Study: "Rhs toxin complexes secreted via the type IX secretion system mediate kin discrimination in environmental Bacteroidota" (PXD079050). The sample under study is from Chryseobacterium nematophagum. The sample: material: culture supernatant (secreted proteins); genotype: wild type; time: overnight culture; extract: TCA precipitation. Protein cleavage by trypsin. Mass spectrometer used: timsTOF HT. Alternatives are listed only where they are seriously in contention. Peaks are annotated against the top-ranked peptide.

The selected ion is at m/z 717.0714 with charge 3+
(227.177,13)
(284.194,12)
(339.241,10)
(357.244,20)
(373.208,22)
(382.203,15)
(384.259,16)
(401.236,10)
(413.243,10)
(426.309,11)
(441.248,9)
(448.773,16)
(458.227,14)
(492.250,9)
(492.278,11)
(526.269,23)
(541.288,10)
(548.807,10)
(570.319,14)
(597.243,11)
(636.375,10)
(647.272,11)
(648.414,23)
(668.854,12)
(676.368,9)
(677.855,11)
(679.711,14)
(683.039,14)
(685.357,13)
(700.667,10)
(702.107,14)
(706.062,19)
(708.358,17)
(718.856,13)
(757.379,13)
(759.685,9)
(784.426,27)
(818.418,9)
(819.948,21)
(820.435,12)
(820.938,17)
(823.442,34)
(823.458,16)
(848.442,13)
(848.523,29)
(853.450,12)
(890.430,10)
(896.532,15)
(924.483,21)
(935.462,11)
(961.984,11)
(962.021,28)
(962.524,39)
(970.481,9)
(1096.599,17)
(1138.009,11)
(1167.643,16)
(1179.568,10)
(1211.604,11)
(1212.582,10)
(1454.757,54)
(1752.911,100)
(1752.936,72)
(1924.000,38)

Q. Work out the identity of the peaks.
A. {"y3": 357.244, "y5": 648.414, "y7": 896.532, "y7²⁺": 448.773, "y9": 1096.599, "y9²⁺": 548.807, "y10": 1167.643, "y13": 1454.757, "y14²⁺": 784.426, "y15²⁺": 819.948, "y16²⁺": 848.442, "y17": 1752.911, "y19²⁺": 962.021, "b2": 227.177, "b3": 284.194, "y3-H2O": 339.241, "y12-NH3²⁺": 668.854, "y18-H2O²⁺": 924.483, "y19²⁺ 13C": 962.524}

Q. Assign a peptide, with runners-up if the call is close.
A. LIGIGGAITDAAAETFYKLPK
ID confidence: firm, 99%

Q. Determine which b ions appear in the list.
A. b2 and b3.

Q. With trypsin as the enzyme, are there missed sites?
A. 1 (after K18).

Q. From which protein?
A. Glycosyl hydrolase (D1631_10205, A0A3M7TL98), residues 78 to 98 (other genes whose proteins hold it: 1).

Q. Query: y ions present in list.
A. y3, y5, y7, y9, y10, y13, y14, y15, y16, y17 and y19.